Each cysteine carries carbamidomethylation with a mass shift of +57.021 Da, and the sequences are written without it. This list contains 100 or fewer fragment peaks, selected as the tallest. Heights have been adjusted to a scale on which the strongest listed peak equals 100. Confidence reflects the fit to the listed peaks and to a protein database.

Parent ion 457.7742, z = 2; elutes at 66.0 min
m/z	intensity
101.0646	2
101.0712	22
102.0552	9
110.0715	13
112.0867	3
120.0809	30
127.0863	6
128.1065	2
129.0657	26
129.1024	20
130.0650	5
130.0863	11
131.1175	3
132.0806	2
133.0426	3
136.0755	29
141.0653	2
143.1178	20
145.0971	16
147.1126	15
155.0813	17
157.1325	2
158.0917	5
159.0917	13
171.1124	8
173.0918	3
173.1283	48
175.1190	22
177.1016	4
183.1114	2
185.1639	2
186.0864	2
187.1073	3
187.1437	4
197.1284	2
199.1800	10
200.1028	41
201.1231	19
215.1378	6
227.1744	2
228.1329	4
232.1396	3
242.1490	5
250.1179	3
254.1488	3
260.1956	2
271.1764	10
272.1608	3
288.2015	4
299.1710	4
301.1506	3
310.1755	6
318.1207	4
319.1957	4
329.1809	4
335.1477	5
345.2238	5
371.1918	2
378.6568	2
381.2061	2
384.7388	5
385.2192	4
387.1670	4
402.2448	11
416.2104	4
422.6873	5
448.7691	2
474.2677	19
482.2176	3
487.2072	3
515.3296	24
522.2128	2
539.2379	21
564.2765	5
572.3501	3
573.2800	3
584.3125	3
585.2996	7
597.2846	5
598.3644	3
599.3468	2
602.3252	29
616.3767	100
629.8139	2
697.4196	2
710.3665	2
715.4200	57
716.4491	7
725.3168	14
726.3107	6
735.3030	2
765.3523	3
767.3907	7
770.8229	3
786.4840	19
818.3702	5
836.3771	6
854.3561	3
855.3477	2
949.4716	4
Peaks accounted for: 175.1190 y1 +R, 288.2015 y2 +I, 402.2448 y3 +N, 515.3296 y4 +L, 616.3767 y5 +T, 786.4840 y7 +AV, 129.0657 b2 +GA, 200.1028 b3 +A, 299.1710 b4 +V, 158.0917 y1-NH3, 271.1764 y2-NH3, 385.2192 y3-NH3, 598.3644 y5-H2O, 599.3468 y5-NH3, 384.7388 y7-H2O^2+, 101.0712 a2, 448.7691 precursor-H2O^2+, 242.1490 internal AAV, 254.1488 internal AVT-H2O, 272.1608 internal AVT, 329.1809 internal TLN, 112.0867 imm(R-NH3)
Ranking: {"GAAVTLNIR": "secure"}
Elemental formula: C39H71N13O12 | Observed mass: 913.534 Da | Order not shown by the fragments: G1-A2
Probable co-eluting peptide: TANYDRDHEWGFCR/4 at m/z 457.45, with 173.0918 b2, 335.1477 y2, 482.2176 y3, 539.2379 y4, 725.3168 y5, 854.3561 y6

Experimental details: The sample analysed here came from Mus musculus. Experimental condition: genotype: wild type; material: kidney; extract: integral membrane fraction (carbonate-extracted); time: adult. Cleaved with trypsin.